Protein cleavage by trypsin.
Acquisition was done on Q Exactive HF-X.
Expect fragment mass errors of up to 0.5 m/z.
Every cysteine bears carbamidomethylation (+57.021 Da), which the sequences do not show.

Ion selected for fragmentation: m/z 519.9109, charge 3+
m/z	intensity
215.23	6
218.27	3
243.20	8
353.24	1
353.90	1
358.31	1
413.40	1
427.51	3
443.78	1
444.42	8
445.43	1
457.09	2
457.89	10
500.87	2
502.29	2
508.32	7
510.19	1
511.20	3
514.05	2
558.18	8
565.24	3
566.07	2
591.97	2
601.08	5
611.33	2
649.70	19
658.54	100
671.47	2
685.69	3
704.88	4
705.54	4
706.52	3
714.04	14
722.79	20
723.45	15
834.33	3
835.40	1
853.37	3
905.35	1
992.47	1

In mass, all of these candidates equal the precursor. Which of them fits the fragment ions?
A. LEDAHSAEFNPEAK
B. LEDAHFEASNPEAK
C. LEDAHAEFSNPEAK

(A)
A count of matched b and y ions gives 19 for A, 14 for B and 14 for C.

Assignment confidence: 0.99
Peak labels: 218.27 = y2+ | 243.20 = b2+ | 500.87 = b9++ | 558.18 = y5+ or b10++ | 565.24 = y10++ | 591.97 = y11-H2O++ | 601.08 = y11++ | 649.70 = y12-H2O++ or y12-NH3++ | 658.54 = y12++ | 705.54 = y6+ | 714.04 = y13-H2O++ | 722.79 = y13++ | 834.33 = y7+ | 853.37 = b8+ | 992.47 = y9+